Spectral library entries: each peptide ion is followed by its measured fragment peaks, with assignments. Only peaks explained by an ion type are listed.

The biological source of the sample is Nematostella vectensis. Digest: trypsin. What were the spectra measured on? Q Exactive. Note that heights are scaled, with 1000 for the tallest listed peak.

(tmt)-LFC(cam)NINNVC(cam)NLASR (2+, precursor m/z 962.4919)
- 1581.722   425 <y13>
- 1434.651   280 <y12>
- 1274.619   202 <y11>
- 1204.619   229 <b8>
- 1160.574   104 <y10>
- 1105.564   146 <b7>
- 1047.495   213 <y9>
- 991.520   129 <b6>
- 953.975   570 <precursor-NH3++>
- 953.487   124 <precursor-H2O++>
- 877.474   246 <b5>
- 764.393   314 <b4>
- 720.341   144 <y6>
- 490.324   214 <b2>
- 343.253   665 <b1>
- 315.259   204 <a1>
- 230.169   1000 <cleaved tag>
- 175.118   462 <y1>
- 133.043   100 <imm(C(cam))>
- 120.081   111 <imm(F)>
Probability correct: 99%

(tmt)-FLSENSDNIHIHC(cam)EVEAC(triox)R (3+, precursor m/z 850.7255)
- 2225.049   18 <b17>
- 2154.008   39 <b16>
- 2024.967   23 <b15>
- 2007.948   13 <b15-NH3>
- 1996.975   13 <a15>
- 1925.895   63 <b14>
- 1897.900   14 <a14>
- 1796.857   22 <b13>
- 1768.863   15 <a13>
- 1636.823   36 <b12>
- 1608.830   18 <a12>
- 1499.772   55 <b11>
- 1386.682   152 <b10>
- 1358.687   33 <a10>
- 1301.529   19 <y10>
- 1249.623   142 <b9>
- 1221.631   26 <a9>
- 1136.541   147 <b8>
- 1051.389   30 <y8>
- 1022.496   96 <b7>
- 907.470   30 <b6>
- 706.395   44 <b4>
- 625.259   26 <y5>
- 577.354   28 <b3>
- 526.203   28 <int. HC(cam)EV>
- 508.181   164 <y4-H2O>
- 490.322   45 <b2>
- 427.139   32 <int. HC(cam)E>
- 409.129   21 <int. HC(cam)E-H2O>
- 397.149   122 <y3>
- 377.238   74 <b1>
- 349.242   19 <a1>
- 326.112   256 <y2>
- 298.096   42 <int. HC(cam)>
- 251.150   43 <int. IH>
- 230.170   114 <cleaved tag>
- 223.155   30 <int. IH-CO>
- 175.119   1000 <y1>
- 158.092   38 <y1-NH3>
- 120.081   15 <imm(F)>
- 112.087   30 <imm(R-NH3)>
- 110.071   399 <imm(H)>
Probability correct: 90%

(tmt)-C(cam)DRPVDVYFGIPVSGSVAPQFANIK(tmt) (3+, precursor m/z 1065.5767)
- 2149.081   46 <b18>
- 2060.034   31 <b17-H2O>
- 1978.989   87 <b16>
- 1960.976   96 <b16-H2O>
- 1834.926   40 <b14>
- 1747.905   59 <b13>
- 1648.827   85 <b12>
- 1643.939   57 <y14>
- 1551.779   628 <b11>
- 1523.782   496 <a11>
- 1447.805   53 <y12>
- 1438.695   1000 <b10>
- 1410.694   49 <a10>
- 1381.673   158 <b9>
- 1360.779   43 <y11>
- 1353.677   60 <b23++>
- 1234.606   185 <b8>
- 1216.715   34 <y9>
- 1117.655   208 <y8>
- 1071.544   99 <b7>
- 1054.513   31 <b7-NH3>
- 1046.618   907 <y7>
- 1029.590   57 <y7-NH3>
- 972.475   414 <b6>
- 955.444   36 <b6-NH3>
- 949.567   55 <y6>
- 932.538   55 <y6-NH3>
- 821.506   275 <y5>
- 674.438   261 <y4>
- 671.350   56 <int. PQFANI>
- 661.326   42 <b3>
- 603.402   266 <y3>
- 558.266   48 <int. PQFAN>
- 527.279   44 <int. PVSGSV>
- 505.227   87 <b2>
- 489.359   153 <y2>
- 444.223   53 <int. APQF>
- 428.214   82 <int. PVSGS>
- 376.275   421 <y1>
- 373.186   61 <int. PQF>
- 341.182   65 <int. PVSG>
- 284.160   83 <int. PVS>
- 266.149   36 <int. PVS-H2O>
- 230.170   212 <cleaved tag>
- 226.118   239 <int. PQ>
- 197.128   142 <int. PV>
- 169.133   237 <int. PV-CO>
- 136.076   56 <imm(Y)>
- 120.081   76 <imm(F)>
- 101.071   51 <imm(Q)>
Probability correct: 99%